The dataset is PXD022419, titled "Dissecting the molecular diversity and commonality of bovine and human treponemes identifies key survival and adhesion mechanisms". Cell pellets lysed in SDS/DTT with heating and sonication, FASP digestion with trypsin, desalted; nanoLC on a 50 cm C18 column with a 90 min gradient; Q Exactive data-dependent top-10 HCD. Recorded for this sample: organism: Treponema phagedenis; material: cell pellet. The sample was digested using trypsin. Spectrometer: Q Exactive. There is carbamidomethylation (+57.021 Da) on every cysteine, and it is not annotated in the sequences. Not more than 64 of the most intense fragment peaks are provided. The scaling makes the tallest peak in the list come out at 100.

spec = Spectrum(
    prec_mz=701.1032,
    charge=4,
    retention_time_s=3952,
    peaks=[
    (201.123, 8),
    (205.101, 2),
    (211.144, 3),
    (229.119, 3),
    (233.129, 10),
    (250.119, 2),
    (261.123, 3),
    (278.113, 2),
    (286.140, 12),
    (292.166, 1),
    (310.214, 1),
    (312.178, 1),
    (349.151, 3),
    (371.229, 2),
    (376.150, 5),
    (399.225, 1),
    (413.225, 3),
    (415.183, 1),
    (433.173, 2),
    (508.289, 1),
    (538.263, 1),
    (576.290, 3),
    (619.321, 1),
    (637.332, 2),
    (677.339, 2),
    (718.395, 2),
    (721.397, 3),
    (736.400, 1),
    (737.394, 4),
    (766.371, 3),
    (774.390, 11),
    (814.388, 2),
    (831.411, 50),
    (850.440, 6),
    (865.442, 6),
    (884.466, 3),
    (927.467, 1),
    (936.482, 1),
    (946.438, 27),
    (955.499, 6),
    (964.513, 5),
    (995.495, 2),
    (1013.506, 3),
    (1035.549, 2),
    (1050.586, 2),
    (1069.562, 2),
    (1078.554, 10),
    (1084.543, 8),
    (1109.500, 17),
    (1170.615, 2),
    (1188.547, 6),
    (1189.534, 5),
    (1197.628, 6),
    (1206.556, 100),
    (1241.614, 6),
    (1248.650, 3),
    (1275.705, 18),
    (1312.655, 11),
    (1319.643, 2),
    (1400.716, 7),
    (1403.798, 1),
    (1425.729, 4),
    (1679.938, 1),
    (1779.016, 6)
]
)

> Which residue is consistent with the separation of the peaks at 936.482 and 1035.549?
The spacing of 99.067 matches valine (V), whose residue mass is 99.068.

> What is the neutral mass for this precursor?
That works out to 2800.384 Da: (m/z − 1.00728) × 4.

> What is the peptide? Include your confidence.
1. GIDIEGITHVVNYAIPYDGPTYTHR	0.99

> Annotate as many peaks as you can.
- y2, 312.178
- y3, 413.225
- y4, 576.290
- y5, 677.339
- y6, 774.390
- y7, 831.411
- y8, 946.438
- y9, 1109.500
- y10, 1206.556
- y11, 1319.643
- b3, 286.140
- b4, 399.225
- b9, 936.482
- b10, 1035.549
- b12, 1248.650
- y7-NH3, 814.388
- y10-H2O, 1188.547
- y10-NH3, 1189.534
- a4, 371.229
- internal-ID-CO, 201.123
- internal-IP, 211.144
- internal-ID, 229.119
- internal-PY-CO, 233.129
- internal-NY-CO, 250.119
- internal-PY, 261.123
- internal-NY, 278.113
- internal-NYA, 349.151
- internal-PYD, 376.150
- internal-DIEG, 415.183
- internal-PYDG, 433.173